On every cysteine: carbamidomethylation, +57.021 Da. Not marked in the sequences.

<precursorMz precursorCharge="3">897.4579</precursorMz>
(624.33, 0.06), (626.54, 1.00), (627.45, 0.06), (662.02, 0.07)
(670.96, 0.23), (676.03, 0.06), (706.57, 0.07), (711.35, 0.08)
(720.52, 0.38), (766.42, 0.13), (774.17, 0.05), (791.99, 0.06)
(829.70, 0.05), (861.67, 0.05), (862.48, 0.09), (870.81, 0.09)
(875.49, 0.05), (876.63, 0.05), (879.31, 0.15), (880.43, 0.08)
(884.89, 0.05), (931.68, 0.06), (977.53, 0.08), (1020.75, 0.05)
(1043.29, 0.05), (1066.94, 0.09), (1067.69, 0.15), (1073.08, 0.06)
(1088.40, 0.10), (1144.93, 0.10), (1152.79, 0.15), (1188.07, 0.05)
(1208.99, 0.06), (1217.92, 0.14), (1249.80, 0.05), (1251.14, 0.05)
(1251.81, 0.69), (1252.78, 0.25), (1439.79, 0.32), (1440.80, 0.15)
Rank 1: EVARYN(+0.98)GSVSEFVPPEVELALQQK (favoured, 70%); or EVAR(+0.98)YNGSVSEFVPPEVELALQQK (outside chance, 5%)
Positional isomers that this scan does not fully resolve.
Precursor neutral mass: 2689.352 Da
Peak identities under the best match: [(626.54, "y11++"), (662.02, "b12-H2O++"), (670.96, "b12++"), (676.03, "y12++"), (711.35, "b13-H2O++"), (720.52, "b13++"), (829.70, "y7"), (931.68, "b17++"), (977.53, "b9"), (1088.40, "b20++"), (1144.93, "b21++"), (1208.99, "b22++"), (1251.81, "y11"), (1252.78, "y11 13C"), (1439.79, "b13"), (1440.80, "b13 13C")]

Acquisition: organism=Bacillus subtilis subsp. subtilis str. 168. Sample conditions: strain: 168 trp+; material: cells (intracellular proteins); extract: Lys-C digest; method: LTQ Orbitrap Elite, CID. The spectra were recorded with CID fragmentation. Expect fragment mass errors of up to 0.5 m/z.